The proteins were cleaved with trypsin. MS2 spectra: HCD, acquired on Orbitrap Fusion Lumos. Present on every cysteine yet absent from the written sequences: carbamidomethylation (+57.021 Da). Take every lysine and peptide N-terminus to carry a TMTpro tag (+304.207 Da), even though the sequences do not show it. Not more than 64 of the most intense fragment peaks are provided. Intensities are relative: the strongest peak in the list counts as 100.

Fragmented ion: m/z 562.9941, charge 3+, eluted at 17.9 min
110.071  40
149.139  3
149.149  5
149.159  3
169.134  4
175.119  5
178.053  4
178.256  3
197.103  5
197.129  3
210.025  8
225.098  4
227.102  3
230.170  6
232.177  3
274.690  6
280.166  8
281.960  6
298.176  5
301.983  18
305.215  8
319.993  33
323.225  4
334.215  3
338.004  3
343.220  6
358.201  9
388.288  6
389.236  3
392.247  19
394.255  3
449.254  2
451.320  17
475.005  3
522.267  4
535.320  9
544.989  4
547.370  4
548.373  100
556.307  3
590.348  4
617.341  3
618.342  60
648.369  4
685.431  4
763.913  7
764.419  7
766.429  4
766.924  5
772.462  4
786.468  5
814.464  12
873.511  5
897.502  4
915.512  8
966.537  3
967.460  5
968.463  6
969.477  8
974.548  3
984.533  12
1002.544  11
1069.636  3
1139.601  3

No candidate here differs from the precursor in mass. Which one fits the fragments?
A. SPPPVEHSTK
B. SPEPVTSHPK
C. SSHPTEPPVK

B, i.e. SPEPVTSHPK. Per candidate, the matched b and y ions number 3 for A, 16 for B and 3 for C.

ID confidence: 99%
Interpreted peaks: {"451.320": "y1 +K", "548.373": "y2 +P", "274.690": "y2++", "685.431": "y3 +H", "343.220": "y3++", "772.462": "y4 +S", "873.511": "y5 +T", "1069.636": "y7 +PV", "535.320": "y7++", "648.369": "y9++ +PE", "392.247": "b1 +S", "618.342": "b3 +PE", "814.464": "b5 +PV", "915.512": "b6 +T", "1002.544": "b7 +S", "1139.601": "b8 +H", "897.502": "b6-H2O", "984.533": "b7-H2O", "590.348": "a3", "786.468": "a5", "974.548": "a7", "169.134": "internal PV-CO", "197.103": "internal SH-CO", "197.129": "internal PV", "225.098": "internal SH", "227.102": "internal PE", "280.166": "internal PVT-H2O", "298.176": "internal PVT", "522.267": "internal PVTSH", "110.071": "imm. H", "305.215": "whole tag"}